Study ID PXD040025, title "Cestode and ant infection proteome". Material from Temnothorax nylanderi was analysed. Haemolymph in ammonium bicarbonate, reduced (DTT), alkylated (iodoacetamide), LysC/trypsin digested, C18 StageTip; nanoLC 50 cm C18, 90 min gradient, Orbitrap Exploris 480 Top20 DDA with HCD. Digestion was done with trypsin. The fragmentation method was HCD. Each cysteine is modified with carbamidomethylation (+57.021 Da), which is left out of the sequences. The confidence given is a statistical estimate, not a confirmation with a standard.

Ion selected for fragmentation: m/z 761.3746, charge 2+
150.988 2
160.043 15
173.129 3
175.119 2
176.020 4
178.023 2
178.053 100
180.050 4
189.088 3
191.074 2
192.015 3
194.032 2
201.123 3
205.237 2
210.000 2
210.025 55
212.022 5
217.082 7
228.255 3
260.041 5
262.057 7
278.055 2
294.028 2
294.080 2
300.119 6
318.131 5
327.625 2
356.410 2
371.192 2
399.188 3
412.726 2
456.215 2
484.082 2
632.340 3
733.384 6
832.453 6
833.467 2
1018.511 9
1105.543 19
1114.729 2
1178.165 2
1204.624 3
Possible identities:
#1 SETVSGEVTEIQSR: 0.99
Modifications: none; Share of listed intensity explained: 24%; Bond coverage: 8 of 13; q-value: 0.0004; Observed mass: 1520.735 Da; Order taken from the database: S1-E2, G6-E7, E10-S13
Peaks accounted for: 175.119 (y1) | 189.088 (a2) | 217.082 (b2) | 300.119 (b3-18) | 318.131 (b3) | 371.192 (internal-EIQ) | 399.188 (b4-18) | 632.340 (y5) | 733.384 (y6) | 832.453 (y7) | 1018.511 (y9) | 1105.543 (y10) | 1204.624 (y11)